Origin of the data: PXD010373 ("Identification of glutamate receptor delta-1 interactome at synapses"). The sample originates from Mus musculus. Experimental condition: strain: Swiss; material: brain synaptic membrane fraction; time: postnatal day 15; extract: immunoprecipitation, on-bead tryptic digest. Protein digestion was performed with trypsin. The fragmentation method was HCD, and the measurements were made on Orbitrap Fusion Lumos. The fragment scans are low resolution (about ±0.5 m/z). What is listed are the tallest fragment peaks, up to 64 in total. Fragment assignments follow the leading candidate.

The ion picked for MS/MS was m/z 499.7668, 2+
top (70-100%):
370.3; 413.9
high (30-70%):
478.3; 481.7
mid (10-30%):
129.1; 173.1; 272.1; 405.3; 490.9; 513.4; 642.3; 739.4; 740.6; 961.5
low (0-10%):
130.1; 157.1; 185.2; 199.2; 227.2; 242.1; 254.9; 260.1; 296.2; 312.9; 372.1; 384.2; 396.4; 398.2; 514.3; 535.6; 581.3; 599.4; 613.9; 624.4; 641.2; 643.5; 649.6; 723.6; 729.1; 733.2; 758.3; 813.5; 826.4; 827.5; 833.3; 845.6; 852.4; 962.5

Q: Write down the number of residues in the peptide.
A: Residue count: 9.

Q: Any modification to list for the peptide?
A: No, none to report.

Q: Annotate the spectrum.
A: 272.1 y2 +PR, 513.4 y4 +LK, 642.3 y5 +E, 739.4 y6 +P, 370.3 y6(2+), 826.4 y7 +S, 413.9 y7(2+), 173.1 b2 +GD, 260.1 b3 +S, 157.1 y1-H2O, 624.4 y5-H2O, 242.1 b3-H2O, 581.3 b6-H2O, 490.9 precursor-H2O(2+), 514.3 y4 isotope, 643.5 y5 isotope, 740.6 y6 isotope, 827.5 y7 isotope

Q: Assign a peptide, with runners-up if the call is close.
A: GDSPELKPR
Posterior probability: 99%

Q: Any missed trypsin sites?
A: Count: 0.

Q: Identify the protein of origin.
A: Disabled homolog 2-interacting protein (Dab2ip, Q3UHC7), residues 976 to 984.